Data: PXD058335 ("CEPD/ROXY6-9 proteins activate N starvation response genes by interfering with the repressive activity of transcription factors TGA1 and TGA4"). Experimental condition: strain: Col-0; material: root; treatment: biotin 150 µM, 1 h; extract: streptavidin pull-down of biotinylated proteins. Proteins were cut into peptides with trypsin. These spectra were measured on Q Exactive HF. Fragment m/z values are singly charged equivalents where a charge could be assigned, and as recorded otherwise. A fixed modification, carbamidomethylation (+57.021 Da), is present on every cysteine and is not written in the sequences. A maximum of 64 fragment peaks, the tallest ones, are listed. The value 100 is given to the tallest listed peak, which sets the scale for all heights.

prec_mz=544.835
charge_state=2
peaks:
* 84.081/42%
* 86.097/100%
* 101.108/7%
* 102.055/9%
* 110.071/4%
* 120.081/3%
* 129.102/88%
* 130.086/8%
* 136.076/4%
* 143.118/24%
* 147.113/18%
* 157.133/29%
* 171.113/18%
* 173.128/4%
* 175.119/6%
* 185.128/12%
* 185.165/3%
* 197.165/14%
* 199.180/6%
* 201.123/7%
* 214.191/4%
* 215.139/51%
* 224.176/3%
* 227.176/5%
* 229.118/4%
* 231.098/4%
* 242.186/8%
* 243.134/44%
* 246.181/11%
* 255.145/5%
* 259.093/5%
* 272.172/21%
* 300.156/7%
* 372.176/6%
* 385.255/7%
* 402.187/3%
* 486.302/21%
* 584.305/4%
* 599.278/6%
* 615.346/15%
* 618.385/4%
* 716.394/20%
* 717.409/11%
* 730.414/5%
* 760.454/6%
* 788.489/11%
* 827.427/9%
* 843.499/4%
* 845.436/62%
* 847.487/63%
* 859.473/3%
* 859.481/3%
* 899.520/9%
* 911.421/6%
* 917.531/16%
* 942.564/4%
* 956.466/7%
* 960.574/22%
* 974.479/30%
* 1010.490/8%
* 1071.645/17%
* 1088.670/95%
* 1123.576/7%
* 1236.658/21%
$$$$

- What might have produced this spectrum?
  KISSINSIVK
Assignment confidence: 0.99

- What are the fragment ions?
  84.081 -> imm(K-NH3) | 86.097 -> imm(L/I) | 101.108 -> a1 | 129.102 -> y1-H2O | 130.086 -> y1-NH3 | 147.113 -> y1 | 214.191 -> a2 | 224.176 -> b2-H2O | 242.186 -> b2 | 246.181 -> y2 | 730.414 -> b7 | 760.454 -> y7 | 843.499 -> b8 | 847.487 -> y8 | 942.564 -> b9 | 960.574 -> y9 | 1088.670 -> precursor

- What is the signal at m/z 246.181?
  The peak at m/z 246.181 comes from y2, that is, the last 2 residues (VK), charge 1+.

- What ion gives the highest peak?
  Peak m/z 86.097 -> imm(L/I): the immonium ion of leucine or isoleucine.

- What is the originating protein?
  Chaperonin CPN60, mitochondrial (CPN60, P29197), residues 256 to 265 (other genes whose proteins hold it: 1).

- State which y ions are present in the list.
  y1, y2, y7, y8 and y9.